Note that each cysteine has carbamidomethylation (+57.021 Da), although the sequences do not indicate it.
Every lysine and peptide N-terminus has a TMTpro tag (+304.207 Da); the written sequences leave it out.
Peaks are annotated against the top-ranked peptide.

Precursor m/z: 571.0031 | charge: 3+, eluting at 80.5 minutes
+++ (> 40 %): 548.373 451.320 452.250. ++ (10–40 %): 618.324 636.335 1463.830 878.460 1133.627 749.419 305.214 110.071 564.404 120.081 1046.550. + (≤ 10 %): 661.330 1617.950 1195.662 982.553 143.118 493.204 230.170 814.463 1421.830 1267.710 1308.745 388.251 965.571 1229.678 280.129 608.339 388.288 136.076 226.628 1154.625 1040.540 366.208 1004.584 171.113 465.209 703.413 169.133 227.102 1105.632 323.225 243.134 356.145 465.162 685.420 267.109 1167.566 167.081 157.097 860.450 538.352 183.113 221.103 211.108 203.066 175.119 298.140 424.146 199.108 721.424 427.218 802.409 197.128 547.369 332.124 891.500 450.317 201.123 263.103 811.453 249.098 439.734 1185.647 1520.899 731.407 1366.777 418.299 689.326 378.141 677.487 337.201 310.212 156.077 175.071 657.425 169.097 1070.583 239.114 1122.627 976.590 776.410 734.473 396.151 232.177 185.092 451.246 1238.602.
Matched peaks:
* 451.320 = y1
* 548.373 = y2
* 734.473 = y4
* 452.250 = b1
* 636.335 = b3
* 749.419 = b4
* 878.460 = b5
* 618.324 = b3-H2O
* 685.420 = b4-CH4SO
* 731.407 = b4-H2O
* 814.463 = b5-CH4SO
* 860.450 = b5-H2O
* 1046.550 = b7-H2O
* 608.339 = a3
* 721.424 = a4
* 157.097 = int PS-CO
* 167.081 = int PS-H2O
* 169.133 = int VP-CO
* 183.113 = int SL-H2O
* 185.092 = int PS
* 197.128 = int VP
* 201.123 = int SL
* 243.134 = int LE
* 427.218 = int PSLE
* 305.214 = whole tag
Leading candidate: M[Oxidation]PSLEVSVPK
Posterior probability: 99%
Chemical formula: C64[13C]14H133N13[15N]4O22S; Error: -0.5 ppm; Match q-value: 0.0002; Species: Mus musculus

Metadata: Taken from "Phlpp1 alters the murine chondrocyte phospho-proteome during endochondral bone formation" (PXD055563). Species sampled: Mus musculus. Experimental condition: material: chondrocytes; extract: total protein (unenriched); fraction: 07. Digest: trypsin. Acquisition instrument: Orbitrap Fusion Lumos.